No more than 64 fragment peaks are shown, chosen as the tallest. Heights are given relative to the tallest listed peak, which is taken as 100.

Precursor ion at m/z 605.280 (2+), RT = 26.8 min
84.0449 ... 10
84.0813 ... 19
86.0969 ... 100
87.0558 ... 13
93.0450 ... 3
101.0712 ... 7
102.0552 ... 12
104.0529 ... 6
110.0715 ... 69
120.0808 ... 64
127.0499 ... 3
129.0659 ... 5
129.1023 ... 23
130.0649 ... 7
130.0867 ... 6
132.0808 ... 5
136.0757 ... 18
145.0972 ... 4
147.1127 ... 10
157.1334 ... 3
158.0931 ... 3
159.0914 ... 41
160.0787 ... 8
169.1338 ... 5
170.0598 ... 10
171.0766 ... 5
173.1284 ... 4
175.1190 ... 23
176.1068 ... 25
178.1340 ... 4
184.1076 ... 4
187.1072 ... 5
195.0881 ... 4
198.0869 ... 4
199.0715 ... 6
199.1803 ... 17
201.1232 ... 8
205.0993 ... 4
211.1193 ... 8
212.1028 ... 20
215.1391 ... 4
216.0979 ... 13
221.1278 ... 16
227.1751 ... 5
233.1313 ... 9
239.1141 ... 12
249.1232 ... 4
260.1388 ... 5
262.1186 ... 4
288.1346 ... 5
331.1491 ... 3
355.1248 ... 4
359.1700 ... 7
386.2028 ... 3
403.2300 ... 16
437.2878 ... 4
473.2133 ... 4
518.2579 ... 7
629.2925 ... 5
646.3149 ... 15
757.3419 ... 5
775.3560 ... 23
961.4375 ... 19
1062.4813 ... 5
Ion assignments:
mz,ion
120.0808,imm(F)
159.0914,imm(W)
775.3560,y6
175.1190,y1
961.4375,y7
221.1278,a2
403.2300,y3
646.3149,y5
102.0552,imm(E)
84.0449,imm(E-H2O)
518.2579,y4
101.0712,imm(Q)
629.2925,y5-NH3
757.3419,y6-H2O
1062.4813,y8
249.1232,b2
158.0931,y1-NH3
386.2028,y3-NH3
First choice: FTWEQDVER
Match probability: 0.99
Mods: none | Elemental formula: C54H76N14O18 | Backbone bonds with an ion: 7 of 8 | From protein: General transcription factor IIH subunit (PF3D7_1314900, Q8IEG6) | Organism: Plasmodium falciparum | Measured neutral mass: 1208.545 Da | Order not fixed by the main ion series: V7-E8

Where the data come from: In terms of species, the sample is from Plasmodium falciparum 3D7. Sample details: genotype: episomal PfRbx1-myc expression; treatment: Myc-Trap immunoprecipitation; extract: anti-Myc immunoprecipitate eluate. Cleavage enzyme: trypsin. Fragmentation was carried out by HCD, with Q Exactive HF as the instrument.